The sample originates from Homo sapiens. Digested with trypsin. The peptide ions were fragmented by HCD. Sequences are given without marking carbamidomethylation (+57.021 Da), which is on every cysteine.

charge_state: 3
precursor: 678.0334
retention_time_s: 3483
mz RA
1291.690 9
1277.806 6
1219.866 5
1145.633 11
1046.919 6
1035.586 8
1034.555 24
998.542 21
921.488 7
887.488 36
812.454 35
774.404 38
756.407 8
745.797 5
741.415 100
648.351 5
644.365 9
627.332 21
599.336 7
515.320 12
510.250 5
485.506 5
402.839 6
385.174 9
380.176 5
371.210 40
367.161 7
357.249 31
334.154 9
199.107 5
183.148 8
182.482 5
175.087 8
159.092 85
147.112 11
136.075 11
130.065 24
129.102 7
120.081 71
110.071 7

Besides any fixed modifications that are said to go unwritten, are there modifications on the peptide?
Yes. Reportable: acetylation on the N-terminus.

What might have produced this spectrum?
1. (ac)-KEDLVFIFWAPESAPLK - 0.99

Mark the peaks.
147.112 is y1, 357.249 is y3, 515.320 is y5, 644.365 is y6, 741.415 is y7, 371.210 is y7^2, 812.454 is y8, 998.542 is y9, 627.332 is b5, 774.404 is b6, 887.488 is b7, 1034.555 is b8, 1291.690 is b10, 129.102 is y1-H2O, 510.250 is b4-H2O, 599.336 is a5, 334.154 is FW internal, 385.174 is APES internal, 120.081 is F immonium, 159.092 is W immonium